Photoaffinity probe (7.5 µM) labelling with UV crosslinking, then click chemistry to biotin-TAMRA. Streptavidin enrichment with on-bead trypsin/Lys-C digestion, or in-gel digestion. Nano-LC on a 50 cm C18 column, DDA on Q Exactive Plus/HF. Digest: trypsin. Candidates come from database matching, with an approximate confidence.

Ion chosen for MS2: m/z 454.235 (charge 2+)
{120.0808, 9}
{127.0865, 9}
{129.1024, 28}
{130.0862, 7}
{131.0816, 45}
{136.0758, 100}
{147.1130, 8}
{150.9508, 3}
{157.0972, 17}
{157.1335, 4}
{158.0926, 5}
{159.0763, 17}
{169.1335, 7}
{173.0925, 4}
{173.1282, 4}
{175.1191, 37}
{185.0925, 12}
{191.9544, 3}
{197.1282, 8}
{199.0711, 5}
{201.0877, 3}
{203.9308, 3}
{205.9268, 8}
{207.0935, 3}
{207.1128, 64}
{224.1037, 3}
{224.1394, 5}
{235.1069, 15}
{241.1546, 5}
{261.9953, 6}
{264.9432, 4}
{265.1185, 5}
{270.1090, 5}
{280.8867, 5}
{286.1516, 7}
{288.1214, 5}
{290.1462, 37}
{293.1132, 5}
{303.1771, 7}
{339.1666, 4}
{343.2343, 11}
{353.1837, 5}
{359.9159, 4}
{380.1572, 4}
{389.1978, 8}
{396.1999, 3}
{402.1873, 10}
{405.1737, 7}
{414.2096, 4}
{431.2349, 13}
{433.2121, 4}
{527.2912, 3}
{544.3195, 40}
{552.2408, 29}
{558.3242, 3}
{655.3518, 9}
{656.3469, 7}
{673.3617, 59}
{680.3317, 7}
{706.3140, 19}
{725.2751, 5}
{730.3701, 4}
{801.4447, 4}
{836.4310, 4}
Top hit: AYELQQR
Confidence in the match: 0.99
PTMs: none
Formula: C39H62N12O13
Share of listed intensity explained: 48%
From protein: Uncharacterized protein (PTSG_10392, F2UR63)
Location: 303-309
Observed mass: 906.455 Da
Order taken from the database: none
Matched peaks:
175.1191: y1 +R
303.1771: y2 +Q
431.2349: y3 +Q
544.3195: y4 +L
673.3617: y5 +E
836.4310: y6 +Y
235.1069: b2 +AY
158.0926: y1-17
286.1516: y2-17
414.2096: y3-17
527.2912: y4-17
655.3518: y5-18
207.1128: a2
265.1185: int YE-28
293.1132: int YE
136.0758: imm(Y)